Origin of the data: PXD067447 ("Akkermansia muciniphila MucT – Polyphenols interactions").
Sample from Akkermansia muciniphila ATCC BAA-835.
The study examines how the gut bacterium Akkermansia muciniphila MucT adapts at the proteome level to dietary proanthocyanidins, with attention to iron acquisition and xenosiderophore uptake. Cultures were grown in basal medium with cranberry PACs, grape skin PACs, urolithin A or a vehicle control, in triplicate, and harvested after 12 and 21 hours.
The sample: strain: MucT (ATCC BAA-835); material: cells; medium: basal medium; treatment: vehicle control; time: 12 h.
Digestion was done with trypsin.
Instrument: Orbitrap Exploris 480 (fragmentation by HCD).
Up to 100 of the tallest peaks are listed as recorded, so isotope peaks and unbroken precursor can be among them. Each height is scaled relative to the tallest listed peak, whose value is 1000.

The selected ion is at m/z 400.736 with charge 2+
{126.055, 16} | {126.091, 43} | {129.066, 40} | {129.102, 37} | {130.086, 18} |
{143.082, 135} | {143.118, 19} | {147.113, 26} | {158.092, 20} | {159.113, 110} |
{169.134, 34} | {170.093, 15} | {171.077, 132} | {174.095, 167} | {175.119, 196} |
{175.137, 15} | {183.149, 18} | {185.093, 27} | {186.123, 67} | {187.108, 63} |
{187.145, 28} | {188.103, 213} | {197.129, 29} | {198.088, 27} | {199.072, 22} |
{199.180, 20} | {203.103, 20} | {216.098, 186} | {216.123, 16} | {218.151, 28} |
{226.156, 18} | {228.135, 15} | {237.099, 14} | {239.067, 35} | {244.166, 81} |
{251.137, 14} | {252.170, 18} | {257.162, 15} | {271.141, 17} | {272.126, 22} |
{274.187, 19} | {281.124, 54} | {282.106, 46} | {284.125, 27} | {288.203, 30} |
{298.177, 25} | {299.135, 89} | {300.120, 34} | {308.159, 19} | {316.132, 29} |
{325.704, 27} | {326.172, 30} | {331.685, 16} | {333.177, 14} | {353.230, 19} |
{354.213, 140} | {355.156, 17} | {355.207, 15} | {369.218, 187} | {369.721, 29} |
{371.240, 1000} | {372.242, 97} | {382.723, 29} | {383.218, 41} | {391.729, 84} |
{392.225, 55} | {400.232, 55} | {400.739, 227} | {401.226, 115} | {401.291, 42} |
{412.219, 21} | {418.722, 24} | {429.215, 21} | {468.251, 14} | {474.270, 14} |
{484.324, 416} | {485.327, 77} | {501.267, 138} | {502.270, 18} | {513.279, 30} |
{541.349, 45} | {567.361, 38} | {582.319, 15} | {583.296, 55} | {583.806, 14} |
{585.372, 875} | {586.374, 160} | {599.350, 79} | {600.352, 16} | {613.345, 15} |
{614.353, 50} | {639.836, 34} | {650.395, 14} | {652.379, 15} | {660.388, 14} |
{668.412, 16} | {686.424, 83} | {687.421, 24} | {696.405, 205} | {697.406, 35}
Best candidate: NTTIPVR
How sure: 99%
Mods: none
Molecular formula: C34H61N11O11
Theoretical neutral mass: 799.4552 Da
Share of listed intensity explained: 56%
Backbone bonds with an ion: 6 of 6
Residues the ladder does not order: none
Peaks accounted for:
* 175.119 = y1
* 274.187 = y2
* 371.240 = y3
* 484.324 = y4
* 585.372 = y5
* 686.424 = y6
* 216.098 = b2
* 158.092 = y1-NH3
* 257.162 = y2-NH3
* 353.230 = y3-H2O
* 354.213 = y3-NH3
* 567.361 = y5-H2O
* 668.412 = y6-H2O
* 198.088 = b2-H2O
* 199.072 = b2-NH3
* 299.135 = b3-H2O
* 300.120 = b3-NH3
* 412.219 = b4-H2O
* 188.103 = a2
* 391.729 = prec-H2O^2+
* 392.225 = prec-NH3^2+
* 169.134 = int(PV-CO)
* 185.093 = int(TT-H2O)
* 197.129 = int(PV)
* 203.103 = int(TT)
* 372.242 = y3 iso1
* 485.327 = y4 iso1
* 586.374 = y5 iso1
* 687.421 = y6 iso1